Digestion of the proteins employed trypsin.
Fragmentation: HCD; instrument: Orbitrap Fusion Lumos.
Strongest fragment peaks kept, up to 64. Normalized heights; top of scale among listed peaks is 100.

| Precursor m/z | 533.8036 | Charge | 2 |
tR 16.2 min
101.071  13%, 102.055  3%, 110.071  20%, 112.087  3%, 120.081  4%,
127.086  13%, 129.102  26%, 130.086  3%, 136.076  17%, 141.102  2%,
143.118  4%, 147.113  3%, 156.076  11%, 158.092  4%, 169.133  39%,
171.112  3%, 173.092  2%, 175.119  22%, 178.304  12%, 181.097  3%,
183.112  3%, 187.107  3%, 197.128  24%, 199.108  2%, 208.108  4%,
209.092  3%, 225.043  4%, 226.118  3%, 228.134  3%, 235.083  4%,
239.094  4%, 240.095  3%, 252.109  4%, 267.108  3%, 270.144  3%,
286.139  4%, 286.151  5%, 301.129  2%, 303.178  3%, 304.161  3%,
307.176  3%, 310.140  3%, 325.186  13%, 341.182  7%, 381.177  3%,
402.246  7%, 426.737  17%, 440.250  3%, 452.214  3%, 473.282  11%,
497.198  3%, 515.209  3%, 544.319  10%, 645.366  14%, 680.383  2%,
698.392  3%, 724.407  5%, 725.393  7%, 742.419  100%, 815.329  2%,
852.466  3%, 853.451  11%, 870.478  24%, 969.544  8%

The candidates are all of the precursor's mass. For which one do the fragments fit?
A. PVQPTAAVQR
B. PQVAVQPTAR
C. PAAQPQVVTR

Choose A, PVQPTAAVQR. Ion types: b and y; matched: 11 for A, 5 for B and 2 for C.

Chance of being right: 99%
Fragment assignments: 101.071 imm(Q), 112.087 imm(R-NH3), 143.118 internal AV-CO, 158.092 y1-NH3, 169.133 a2, 171.112 internal AV, 173.092 internal TA, 175.119 y1, 181.097 internal PT-H2O, 197.128 b2, 199.108 internal PT, 226.118 internal QP, 228.134 internal VQ, 270.144 internal PTA, 286.151 y2-NH3, 303.178 y2, 307.176 b3-H2O, 325.186 b3, 341.182 internal PTAA, 402.246 y3, 426.737 y8-H2O²⁺, 440.250 internal PTAAV, 473.282 y4, 544.319 y5, 645.366 y6, 724.407 y7-H2O, 725.393 y7-NH3, 742.419 y7, 852.466 y8-H2O, 853.451 y8-NH3, 870.478 y8, 969.544 y9